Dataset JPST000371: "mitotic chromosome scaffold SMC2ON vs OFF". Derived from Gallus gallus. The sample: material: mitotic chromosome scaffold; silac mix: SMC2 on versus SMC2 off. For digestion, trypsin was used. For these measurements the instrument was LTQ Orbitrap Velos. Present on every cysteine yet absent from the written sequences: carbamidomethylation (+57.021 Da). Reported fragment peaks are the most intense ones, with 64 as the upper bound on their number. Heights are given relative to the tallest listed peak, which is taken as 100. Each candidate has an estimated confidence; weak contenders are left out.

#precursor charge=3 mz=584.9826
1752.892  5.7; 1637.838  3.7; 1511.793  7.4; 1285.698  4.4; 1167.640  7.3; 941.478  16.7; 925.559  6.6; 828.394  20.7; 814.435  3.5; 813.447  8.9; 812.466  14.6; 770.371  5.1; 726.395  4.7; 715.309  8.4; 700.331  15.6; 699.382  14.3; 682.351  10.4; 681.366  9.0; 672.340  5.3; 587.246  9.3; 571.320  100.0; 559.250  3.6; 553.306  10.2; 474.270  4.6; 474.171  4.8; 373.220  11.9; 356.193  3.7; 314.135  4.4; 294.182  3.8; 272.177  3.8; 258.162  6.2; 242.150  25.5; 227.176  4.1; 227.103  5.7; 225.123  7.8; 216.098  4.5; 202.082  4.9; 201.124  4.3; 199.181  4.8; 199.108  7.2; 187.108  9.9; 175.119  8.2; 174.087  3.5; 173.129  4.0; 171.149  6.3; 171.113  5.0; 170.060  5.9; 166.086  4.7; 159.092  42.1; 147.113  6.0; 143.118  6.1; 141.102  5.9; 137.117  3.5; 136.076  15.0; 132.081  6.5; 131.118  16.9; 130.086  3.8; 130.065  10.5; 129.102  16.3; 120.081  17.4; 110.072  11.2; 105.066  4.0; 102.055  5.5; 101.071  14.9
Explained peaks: {"175.12": "y1", "373.22": "y3", "474.27": "y4", "571.32": "y5", "699.38": "y6", "812.47": "y7", "1285.70": "y11", "1511.79": "y13", "242.15": "b2", "715.31": "b6", "828.39": "b7", "941.48": "b8", "356.19": "y3-NH3", "553.31": "y5-H2O", "681.37": "y6-H2O", "682.35": "y6-NH3", "225.12": "b2-NH3", "171.11": "internal-PT-CO", "199.11": "internal-PT", "199.18": "internal-LL-CO", "227.10": "internal-PE", "227.18": "internal-LL", "314.14": "internal-PES", "587.25": "internal-PESCL", "700.33": "internal-PESCLL", "101.07": "imm Q", "102.06": "imm E"}
Call: LQPESCLLLQPTPTR (99%)
Modified residues: only the fixed ones; Formula: C76H129N21O24S; Calculated mass: 1751.9240 Da; Precursor error: +1.1 ppm; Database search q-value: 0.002; Protein: UTP20 small subunit processome component (UTP20, A0A8V0YC22); Residues: 2066-2080